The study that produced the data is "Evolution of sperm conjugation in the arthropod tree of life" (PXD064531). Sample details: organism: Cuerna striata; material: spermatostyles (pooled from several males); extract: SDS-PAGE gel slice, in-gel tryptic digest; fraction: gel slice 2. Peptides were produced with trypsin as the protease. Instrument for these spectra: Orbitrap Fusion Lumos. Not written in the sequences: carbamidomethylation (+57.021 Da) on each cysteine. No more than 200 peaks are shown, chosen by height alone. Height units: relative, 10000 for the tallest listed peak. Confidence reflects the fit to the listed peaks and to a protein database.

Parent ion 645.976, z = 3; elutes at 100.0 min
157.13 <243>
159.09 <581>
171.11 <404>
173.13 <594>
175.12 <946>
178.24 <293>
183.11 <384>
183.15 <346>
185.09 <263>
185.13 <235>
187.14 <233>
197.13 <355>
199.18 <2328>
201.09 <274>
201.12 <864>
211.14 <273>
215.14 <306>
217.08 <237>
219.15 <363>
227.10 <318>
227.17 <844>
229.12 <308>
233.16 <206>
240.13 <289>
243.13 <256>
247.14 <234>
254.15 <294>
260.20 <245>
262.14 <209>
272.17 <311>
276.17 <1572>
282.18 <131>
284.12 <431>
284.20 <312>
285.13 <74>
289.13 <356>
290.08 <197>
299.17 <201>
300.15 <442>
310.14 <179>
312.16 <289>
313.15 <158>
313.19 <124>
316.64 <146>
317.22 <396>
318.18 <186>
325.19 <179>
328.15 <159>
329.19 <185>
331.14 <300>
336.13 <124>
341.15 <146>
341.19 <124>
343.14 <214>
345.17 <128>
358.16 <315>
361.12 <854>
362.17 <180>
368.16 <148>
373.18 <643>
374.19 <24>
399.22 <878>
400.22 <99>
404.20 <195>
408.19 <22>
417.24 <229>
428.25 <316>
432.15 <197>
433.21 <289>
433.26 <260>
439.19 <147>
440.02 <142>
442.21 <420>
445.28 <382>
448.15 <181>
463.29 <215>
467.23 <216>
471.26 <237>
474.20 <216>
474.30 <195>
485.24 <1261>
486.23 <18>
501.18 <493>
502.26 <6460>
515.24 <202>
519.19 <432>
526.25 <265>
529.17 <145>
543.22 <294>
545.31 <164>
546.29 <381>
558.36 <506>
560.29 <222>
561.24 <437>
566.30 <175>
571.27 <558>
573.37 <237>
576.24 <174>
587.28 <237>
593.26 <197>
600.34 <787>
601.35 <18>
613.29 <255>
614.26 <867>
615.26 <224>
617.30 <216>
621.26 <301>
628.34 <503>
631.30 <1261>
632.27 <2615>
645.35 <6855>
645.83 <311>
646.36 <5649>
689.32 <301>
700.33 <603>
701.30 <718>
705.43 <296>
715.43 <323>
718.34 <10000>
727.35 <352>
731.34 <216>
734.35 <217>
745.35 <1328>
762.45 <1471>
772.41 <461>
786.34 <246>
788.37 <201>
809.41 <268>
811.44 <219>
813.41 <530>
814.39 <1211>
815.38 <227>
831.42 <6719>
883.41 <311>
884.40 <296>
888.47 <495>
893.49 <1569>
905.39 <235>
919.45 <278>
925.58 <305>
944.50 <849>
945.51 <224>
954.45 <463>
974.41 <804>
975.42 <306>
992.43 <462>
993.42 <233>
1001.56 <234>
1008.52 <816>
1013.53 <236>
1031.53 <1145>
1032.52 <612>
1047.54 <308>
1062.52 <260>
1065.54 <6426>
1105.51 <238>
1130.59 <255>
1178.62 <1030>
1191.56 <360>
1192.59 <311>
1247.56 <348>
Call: LSACEALCSLLSEPETR
Posterior probability: 0.99
Other possibilities: n/a
Bonds covered: 12 of 16
From protein: EDR1/CTR1/ARMC3-like peptidase-like domain-containing protein (g.10451, A0A1B6FTZ8)
Order not shown by the fragments: L1-S2, A3-E5, P14-E15
Labelled peaks: 175.12 y1+ | 276.17 y2+ | 502.26 y4+ | 631.30 y5+ | 718.34 y6+ | 831.42 y7+ | 944.50 y8+ | 1031.53 y9+ | 1191.56 y10+ | 201.12 b2+ | 561.24 b5+ | 632.27 b6+ | 745.35 b7+ | 905.39 b8+ | 1105.51 b10+ | 485.24 y4-NH3+ | 613.29 y5-H2O+ | 700.33 y6-H2O+ | 701.30 y6-NH3+ | 813.41 y7-H2O+ | 814.39 y7-NH3+ | 1013.53 y9-H2O+ | 587.28 y10-H2O++ | 183.11 b2-H2O+ | 254.15 b3-H2O+ | 543.22 b5-H2O+ | 614.26 b6-H2O+ | 727.35 b7-H2O+ | 974.41 b9-H2O+ | 173.13 a2+ | 157.13 int AL-CO | 185.13 int AL | 201.09 int EA | 217.08 int SE | 227.10 int EP | 290.08 int CE | 310.14 int PET-H2O | 328.15 int PET | 361.12 int ACE | 474.20 int CEAL | 486.23 y4-NH3+ M+1 | 945.51 y8+ M+1
Apparently also in the isolation window: LLGDMGFLQGLK, 2+, precursor 646.36. Ions: 227.17 b2+ | 260.20 y2+ | 284.20 b3+ | 317.22 y3+ | 399.22 b4+ | 445.28 y4+ | 558.36 y5+ | 705.43 y6+ | 734.35 b7+ | 762.45 y7+ | 893.49 y8+ | 1008.52 y9+ | 1032.52 b10+ | 1065.54 y10+ | 1178.62 y11+